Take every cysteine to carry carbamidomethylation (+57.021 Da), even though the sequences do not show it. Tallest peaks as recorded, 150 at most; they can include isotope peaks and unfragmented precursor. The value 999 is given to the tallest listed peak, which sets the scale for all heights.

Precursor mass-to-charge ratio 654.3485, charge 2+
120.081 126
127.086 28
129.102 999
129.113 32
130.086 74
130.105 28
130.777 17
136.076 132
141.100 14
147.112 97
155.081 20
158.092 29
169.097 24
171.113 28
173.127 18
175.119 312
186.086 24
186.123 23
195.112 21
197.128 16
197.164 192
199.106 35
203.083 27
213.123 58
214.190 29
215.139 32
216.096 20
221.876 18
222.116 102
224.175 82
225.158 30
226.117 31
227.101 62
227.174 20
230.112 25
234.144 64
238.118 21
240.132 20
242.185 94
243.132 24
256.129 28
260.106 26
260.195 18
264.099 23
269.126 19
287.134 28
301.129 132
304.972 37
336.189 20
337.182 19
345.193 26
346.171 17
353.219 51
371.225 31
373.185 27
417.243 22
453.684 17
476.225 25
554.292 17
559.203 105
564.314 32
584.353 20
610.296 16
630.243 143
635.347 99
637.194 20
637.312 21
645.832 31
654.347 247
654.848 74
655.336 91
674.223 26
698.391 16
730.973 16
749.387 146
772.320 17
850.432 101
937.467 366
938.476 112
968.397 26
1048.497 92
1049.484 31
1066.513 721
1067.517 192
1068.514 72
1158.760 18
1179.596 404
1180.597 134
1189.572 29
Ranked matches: {"KLESTNAFLER": "99%"}
PTMs: none
Chemical formula: C57H94N16O19
Matched intensity: 54%
Bonds covered: 9 of 10
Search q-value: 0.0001
Species: Mus musculus
What each peak is: immonium F (120.081) | immonium R (129.113) | y1-NH3 (158.092) | y1 (175.119) | int(NA) (186.086) | a2 (214.190) | int(LE-CO) (215.139) | int(TN) (216.096) | b2-H2O (224.175) | b2-NH3 (225.158) | b2 (242.185) | int(LE) (243.132) | y2-NH3 (287.134) | b6++ (337.182) | b3-H2O (353.219) | b3 (371.225) | y3 (417.243) | y4 (564.314) | y5 (635.347) | p-NH3++ (645.832) | p++ (654.347) | p++ isotope (654.848) | y6 (749.387) | y7 (850.432) | y8 (937.467) | y8 isotope (938.476) | y9-H2O (1048.497) | y9-NH3 (1049.484) | y9 (1066.513) | y9 isotope (1067.517) | y9 2nd isotope (1068.514) | y10 (1179.596) | y10 isotope (1180.597)

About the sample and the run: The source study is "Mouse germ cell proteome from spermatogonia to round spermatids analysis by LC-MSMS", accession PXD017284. Sampled organism(s): Mus musculus. Conditions of this sample: material: male germ cells; fraction: fraction 2. Proteolysis: trypsin. Setup: Q Exactive HF, HCD.